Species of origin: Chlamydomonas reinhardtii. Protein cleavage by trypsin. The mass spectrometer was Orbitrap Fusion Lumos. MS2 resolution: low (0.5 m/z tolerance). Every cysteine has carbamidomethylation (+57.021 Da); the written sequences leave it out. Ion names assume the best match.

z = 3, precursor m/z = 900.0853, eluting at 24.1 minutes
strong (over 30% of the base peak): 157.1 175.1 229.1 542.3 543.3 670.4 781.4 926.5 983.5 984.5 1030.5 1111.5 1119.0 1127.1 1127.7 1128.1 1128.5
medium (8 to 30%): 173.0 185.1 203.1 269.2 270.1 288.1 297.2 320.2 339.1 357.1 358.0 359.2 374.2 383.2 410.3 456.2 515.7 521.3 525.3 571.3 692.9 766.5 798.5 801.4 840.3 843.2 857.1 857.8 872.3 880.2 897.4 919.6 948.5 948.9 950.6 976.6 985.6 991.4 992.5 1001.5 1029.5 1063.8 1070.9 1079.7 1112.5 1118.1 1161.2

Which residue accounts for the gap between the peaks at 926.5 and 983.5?
The residue matching the gap of 57.0 is glycine (G), residue mass 57.0.

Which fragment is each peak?
175.1 is y1 +R | 374.2 is y3 +QA | 542.3 is y5 +PA | 670.4 is y6 +Q | 798.5 is y7 +Q | 926.5 is y9 +GA | 983.5 is y10 +G | 1111.5 is y11 +Q | 919.6 is y18^2 | 991.4 is y20^2 +SG | 1127.1 is y23^2 +PSS | 203.1 is b2 +SD | 157.1 is y1-H2O | 229.1 is y2-NH3 | 525.3 is y5-NH3 | 781.4 is y7-NH3 | 185.1 is b2-H2O | 357.1 is b4-H2O or y3-NH3 | 1112.5 is y11 iso1

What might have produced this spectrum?
SDDGAPSSSGGRGDVELQGGAQQPAQAR
P(correct): 0.99
Alternative assignments: -

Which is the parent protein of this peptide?
Uncharacterized protein (CHLRE_09g405701v5, A0A2K3DF94), residues 259 to 286.

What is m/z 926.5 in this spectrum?
The m/z 926.5 peak is y9, meaning the last 9 residues (GAQQPAQAR), charge 1+.